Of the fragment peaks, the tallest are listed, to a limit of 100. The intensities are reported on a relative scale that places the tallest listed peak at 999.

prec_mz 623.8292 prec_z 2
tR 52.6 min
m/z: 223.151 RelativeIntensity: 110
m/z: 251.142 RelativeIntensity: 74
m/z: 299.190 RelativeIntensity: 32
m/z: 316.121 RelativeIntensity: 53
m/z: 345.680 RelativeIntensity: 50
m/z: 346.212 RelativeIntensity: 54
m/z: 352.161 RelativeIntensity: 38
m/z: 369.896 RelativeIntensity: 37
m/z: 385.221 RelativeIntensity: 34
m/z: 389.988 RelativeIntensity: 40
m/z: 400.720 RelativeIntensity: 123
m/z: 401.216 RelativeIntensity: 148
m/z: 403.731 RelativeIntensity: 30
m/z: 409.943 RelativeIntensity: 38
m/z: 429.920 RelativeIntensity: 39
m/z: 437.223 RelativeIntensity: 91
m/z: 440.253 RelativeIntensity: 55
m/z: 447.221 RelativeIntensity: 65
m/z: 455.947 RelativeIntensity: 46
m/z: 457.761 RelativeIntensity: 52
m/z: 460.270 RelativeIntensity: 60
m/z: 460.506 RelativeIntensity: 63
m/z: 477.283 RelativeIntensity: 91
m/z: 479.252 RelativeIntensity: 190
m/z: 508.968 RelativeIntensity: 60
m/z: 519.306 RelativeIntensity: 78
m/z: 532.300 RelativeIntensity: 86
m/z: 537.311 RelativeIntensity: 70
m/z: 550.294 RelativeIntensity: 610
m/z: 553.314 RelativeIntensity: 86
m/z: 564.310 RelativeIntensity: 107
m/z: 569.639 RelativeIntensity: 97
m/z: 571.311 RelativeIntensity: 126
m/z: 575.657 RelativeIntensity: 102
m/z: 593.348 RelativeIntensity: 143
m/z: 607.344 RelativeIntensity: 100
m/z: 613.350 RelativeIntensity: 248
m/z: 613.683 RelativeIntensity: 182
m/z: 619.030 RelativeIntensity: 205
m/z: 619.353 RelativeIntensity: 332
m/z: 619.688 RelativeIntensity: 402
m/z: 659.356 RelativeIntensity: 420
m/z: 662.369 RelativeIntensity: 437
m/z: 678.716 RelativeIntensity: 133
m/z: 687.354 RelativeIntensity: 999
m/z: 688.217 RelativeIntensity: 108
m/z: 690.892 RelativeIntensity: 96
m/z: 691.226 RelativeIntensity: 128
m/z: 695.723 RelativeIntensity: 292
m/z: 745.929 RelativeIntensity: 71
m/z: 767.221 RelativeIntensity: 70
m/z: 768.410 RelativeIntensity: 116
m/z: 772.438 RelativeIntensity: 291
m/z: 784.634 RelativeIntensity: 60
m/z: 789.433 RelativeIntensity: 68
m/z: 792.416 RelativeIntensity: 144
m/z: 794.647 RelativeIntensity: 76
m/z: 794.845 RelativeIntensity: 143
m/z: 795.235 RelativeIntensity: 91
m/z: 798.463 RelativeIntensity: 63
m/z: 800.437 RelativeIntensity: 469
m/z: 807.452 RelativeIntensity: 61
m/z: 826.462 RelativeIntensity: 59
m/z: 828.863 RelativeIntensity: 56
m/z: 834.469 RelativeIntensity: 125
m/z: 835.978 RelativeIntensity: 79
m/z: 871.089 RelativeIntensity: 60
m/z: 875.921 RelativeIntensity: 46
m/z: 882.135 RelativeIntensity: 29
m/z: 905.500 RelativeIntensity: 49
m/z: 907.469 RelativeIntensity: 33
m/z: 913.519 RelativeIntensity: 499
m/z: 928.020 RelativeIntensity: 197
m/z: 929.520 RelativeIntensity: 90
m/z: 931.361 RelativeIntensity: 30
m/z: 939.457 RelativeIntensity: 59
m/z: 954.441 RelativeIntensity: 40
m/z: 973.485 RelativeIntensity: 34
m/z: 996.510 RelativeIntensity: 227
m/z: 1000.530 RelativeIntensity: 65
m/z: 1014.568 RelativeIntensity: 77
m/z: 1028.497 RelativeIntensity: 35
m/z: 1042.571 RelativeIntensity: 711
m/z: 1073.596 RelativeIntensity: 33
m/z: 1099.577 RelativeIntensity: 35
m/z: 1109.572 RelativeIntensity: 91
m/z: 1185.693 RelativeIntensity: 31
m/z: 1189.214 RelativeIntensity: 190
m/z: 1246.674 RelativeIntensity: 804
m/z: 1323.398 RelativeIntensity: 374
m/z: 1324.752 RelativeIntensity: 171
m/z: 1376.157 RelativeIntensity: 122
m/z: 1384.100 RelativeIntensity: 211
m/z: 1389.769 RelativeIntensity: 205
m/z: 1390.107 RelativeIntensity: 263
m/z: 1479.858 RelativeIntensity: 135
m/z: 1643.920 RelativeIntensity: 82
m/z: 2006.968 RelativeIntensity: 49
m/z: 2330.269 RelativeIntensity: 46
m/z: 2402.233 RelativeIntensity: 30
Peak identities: 447.221 [y3]; 768.410 [y6]; 996.510 [y8]; 1109.572 [y9]; 479.252 [b4]; 550.294 [b5]; 687.354 [b6]; 800.437 [b7]; 400.720 [b7(2+)]; 913.519 [b8]; 1042.571 [b9]; 316.121 [y2-H2O]; 223.151 [a2]; 659.356 [a6]; 772.438 [a7]; 1014.568 [a9]
Proposed sequence: HLLDAHILEW
Probability correct: 99%
PTMs: none
Theoretical neutral mass: 1245.6506 Da
Share of listed intensity explained: 35%
Cleavages seen: 8 of 9
Protein match: Zinc finger protein 511 (ZNF511, Q8NB15)

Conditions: Organism of origin: Homo sapiens. Sample details: material: pleural effusion cells; clinical group: epithelioid malignant pleural mesothelioma; extract: HLA class I peptides (W6/32 immunoprecipitation). Keep in mind that nobody digested this sample with a protease before measuring it. Instrument | Bruker Daltonics timsTOF series.